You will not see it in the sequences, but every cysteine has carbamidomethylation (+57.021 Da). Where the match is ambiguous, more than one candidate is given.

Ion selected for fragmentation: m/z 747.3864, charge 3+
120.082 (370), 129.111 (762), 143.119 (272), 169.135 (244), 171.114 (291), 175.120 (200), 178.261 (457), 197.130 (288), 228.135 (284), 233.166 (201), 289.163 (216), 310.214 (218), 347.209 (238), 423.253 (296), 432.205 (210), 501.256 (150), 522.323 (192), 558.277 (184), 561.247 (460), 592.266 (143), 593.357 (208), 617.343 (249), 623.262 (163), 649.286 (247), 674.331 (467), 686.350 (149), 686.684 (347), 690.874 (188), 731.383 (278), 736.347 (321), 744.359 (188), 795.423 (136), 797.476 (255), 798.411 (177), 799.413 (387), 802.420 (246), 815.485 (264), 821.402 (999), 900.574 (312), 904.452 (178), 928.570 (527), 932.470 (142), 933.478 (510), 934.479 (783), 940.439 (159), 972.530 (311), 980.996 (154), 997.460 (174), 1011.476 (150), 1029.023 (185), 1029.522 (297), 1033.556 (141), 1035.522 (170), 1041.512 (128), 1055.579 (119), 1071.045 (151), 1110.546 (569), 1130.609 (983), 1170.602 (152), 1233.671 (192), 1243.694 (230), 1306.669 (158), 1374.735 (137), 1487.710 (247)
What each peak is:
mz,ion
120.082,Imm-F
143.119,a2+
169.135,int. PV-CO
171.114,b2+
175.120,y1+
197.130,int. PV
228.135,b3+
310.214,int. LPV
432.205,y3+
561.247,y4+
623.262,int. PQEHM
674.331,y5+
736.347,int. PQEHML
821.402,y6+
933.478,y15++
934.479,y7+
997.460,b9+
1033.556,y8+
1035.522,y17++
1071.045,y18++
1110.546,b10+
1130.609,y9+
1243.694,y10+
1306.669,b12+
1374.735,y11+
Plausible peptides:
1. VAGFPQEHMLPVLFIECPR - confident, 99%
Mods: only the fixed ones | Bond coverage: 14 of 18 | Precursor neutral mass: 2239.137 Da

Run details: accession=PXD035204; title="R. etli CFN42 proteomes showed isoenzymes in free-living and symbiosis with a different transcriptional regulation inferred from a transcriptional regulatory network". Source organism: Rhizobium etli CFN 42. Conditions of this sample: strain: CFN42; material: bacteroids from root nodules; setting: symbiosis with Phaseolus vulgaris; time: 18 days post-inoculation. Cleavage enzyme: trypsin. Mass spectrometer: LTQ. Fragmentation method: HCD.